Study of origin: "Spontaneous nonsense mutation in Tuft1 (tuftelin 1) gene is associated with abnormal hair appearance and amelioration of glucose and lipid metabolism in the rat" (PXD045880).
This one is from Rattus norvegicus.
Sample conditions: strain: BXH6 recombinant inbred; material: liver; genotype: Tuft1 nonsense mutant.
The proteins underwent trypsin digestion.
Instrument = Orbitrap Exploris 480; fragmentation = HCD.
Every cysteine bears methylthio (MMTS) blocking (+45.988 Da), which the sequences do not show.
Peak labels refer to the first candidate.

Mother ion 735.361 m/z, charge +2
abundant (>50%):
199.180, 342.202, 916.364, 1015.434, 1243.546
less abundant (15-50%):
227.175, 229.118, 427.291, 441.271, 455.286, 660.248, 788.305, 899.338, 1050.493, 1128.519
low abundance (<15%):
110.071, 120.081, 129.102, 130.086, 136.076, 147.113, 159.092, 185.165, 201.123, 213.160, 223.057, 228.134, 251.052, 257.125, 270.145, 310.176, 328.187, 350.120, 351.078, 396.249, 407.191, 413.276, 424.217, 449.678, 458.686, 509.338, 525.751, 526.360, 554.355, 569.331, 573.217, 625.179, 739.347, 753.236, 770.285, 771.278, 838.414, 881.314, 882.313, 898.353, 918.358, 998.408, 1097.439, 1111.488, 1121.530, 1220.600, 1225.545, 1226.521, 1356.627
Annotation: y1 (147.113), y2 (310.176), y3 (424.217), y4 (573.217), y5 (660.248), y6 (788.305), y7 (916.364), y7++ (458.686), y8 (1015.434), y9 (1128.519), y10 (1243.546), y11 (1356.627), b2 (227.175), b3 (342.202), b4 (455.286), b5 (554.355), y1-H2O (129.102), y1-NH3 (130.086), y3-NH3 (407.191), y6-NH3 (771.278), y7-H2O (898.353), y7-NH3 (899.338), y7-H2O++ (449.678), y8-NH3 (998.408), y9-NH3 (1111.488), y10-NH3 (1226.521), a2 (199.180), a4 (427.291), a5 (526.360), internal LV-CO (185.165), internal LD-CO (201.123), internal LV (213.160), internal VQ (228.134), internal LD (229.118), internal QQ (257.125), internal DLV (328.187), internal SCN (351.078), internal LDLV (441.271), immonium Y (136.076)
Best hit: LLDLVQQSCNYK
Confidence in the match: very high
Mods: only the fixed ones
Chemical formula: C63H104N16O20S2
Monoisotopic mass: 1468.7054 Da
Explained intensity: 87%
Bond coverage: 11 of 11
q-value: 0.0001
Precursor neutral mass: 1468.707 Da
Residues whose order the peaks leave open: none
Probably co-isolated: TCVAPDVFAENMK, charge 2, m/z 735.83; its peaks: b2 (251.052), b3 (350.120), y6 (739.347), y7 (838.414), y9 (1050.493), y10 (1121.530), y11 (1220.600)